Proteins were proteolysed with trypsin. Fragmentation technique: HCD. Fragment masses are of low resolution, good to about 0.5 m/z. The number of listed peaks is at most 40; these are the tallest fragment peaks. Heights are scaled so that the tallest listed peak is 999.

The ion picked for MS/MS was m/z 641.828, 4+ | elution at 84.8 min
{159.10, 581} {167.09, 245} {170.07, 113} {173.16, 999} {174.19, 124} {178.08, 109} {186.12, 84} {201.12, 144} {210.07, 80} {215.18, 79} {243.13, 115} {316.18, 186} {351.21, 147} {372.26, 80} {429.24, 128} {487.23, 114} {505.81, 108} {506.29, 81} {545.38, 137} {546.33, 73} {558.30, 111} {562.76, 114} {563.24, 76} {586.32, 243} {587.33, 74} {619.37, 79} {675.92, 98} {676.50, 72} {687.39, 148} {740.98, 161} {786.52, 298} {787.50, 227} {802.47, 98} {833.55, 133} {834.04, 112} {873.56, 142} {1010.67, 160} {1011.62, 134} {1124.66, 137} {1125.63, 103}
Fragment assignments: y3 351.21; y4 545.38; y6 802.47; y7 873.56; y8^2 505.81; y9 1124.66; y9^2 563.24; y10^2 619.37; y11^2 675.92; y13^2 833.55; b2 201.12; b7 687.39; b8 786.52; a2 173.16; y8 or b18^2 1010.67; immonium W 159.10
Suggested sequence: TVGGKEDVIWELLNHAQEH[Carbamidomethyl]FGK
Certainty: favoured, 70%